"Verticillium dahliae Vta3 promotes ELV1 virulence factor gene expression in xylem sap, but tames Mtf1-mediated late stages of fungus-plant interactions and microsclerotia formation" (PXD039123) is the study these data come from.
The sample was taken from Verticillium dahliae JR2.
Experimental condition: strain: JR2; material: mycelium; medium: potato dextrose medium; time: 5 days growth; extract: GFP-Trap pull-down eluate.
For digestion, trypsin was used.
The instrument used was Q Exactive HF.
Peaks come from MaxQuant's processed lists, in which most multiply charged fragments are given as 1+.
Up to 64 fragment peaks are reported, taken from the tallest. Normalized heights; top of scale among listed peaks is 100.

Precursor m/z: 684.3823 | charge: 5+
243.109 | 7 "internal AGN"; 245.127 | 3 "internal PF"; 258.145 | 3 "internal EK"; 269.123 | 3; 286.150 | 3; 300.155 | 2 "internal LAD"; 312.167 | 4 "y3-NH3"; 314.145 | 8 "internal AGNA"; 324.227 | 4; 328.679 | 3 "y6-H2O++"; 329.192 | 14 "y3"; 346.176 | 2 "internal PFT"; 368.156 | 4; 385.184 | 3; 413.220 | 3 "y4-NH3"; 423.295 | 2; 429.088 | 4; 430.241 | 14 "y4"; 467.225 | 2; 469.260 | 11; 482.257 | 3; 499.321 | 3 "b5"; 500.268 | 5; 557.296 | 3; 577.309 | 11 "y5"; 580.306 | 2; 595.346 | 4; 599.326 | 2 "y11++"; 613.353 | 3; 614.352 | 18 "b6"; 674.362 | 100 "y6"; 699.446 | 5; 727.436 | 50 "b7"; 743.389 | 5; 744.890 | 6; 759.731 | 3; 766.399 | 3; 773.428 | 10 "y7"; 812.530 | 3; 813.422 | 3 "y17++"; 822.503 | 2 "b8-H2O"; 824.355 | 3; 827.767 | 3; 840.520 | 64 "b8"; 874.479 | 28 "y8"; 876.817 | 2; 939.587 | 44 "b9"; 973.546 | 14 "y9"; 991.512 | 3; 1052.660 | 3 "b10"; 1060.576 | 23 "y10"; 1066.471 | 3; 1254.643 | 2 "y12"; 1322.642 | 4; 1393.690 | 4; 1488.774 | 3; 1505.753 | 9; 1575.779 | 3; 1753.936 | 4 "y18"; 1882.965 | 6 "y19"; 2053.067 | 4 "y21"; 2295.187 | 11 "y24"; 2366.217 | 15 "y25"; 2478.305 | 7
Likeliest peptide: KVSLADLIVLAGNAAVEKAASAAGHSVTVPFTPGR - very high
Theoretical neutral mass: 3416.8780 Da; Precursor error: -0.8 ppm; Bond coverage: 21 of 34; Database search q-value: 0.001; Observed mass: 3416.875 Da